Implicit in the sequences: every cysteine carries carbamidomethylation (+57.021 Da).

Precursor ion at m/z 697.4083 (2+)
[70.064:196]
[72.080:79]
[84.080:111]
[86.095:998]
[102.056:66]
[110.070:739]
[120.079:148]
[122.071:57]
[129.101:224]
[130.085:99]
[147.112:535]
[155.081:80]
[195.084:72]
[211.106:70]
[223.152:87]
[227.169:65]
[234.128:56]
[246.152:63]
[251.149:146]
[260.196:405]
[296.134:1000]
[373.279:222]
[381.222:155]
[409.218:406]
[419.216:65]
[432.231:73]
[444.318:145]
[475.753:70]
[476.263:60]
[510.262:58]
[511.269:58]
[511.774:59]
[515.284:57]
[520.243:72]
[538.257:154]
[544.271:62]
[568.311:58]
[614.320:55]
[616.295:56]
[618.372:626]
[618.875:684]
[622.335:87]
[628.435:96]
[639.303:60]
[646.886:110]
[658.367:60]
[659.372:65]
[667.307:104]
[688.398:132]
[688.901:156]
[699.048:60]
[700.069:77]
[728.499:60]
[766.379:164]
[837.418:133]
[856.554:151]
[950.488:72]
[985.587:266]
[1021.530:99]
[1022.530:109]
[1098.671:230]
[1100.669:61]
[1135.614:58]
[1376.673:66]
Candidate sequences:
#1 TGHLEEVALALLK, secure, 99%
Modified residues: none; Formula: C63H108N16O19; Share of listed intensity explained: 82%; Bond coverage: 12 of 12; Precursor neutral mass: 1392.802 Da; Order taken from the database: none
Interpreted peaks: b3 at 296.134 | imm. L/I at 86.095 | imm. H at 110.070 | y11++ 13C at 618.875 | y11++ at 618.372 | y1 at 147.112 | b4 at 409.218 | y2 at 260.196 | y9 at 985.587 | y10 at 1098.671 | y1-H2O at 129.101 | y3 at 373.279 | b7 at 766.379 | precursor-NH3++ at 688.901 | a4 at 381.222 | b5 at 538.257 | y8 at 856.554 | internal HL at 251.149 | y4 at 444.318 | b8 at 837.418 | precursor-H2O++ at 688.398 | imm. K-NH3 at 84.080 | y12++ at 646.886 | b10 13C at 1022.530 | b6 at 667.307 | y1-NH3 at 130.085 | b10 at 1021.530 | y6 at 628.435 | imm. V at 72.080 | b9 at 950.488 | b5-H2O at 520.243 | b9++ at 475.753 | imm. E at 102.056 | b8++ at 419.216 | b10++ 13C at 511.774 | b10++ at 511.269

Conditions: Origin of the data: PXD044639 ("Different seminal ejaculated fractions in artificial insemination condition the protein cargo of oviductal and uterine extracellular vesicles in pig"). The sample was obtained from Sus scrofa domesticus. Recorded for this sample: strain: Large White x Landrace crossbred sows; time: day 6 after onset of estrus or insemination; method: Agilent 6550 Q-TOF, reversed-phase C18, positive ESI, auto MS/MS. Proteolysis: trypsin. Fragmented by CID.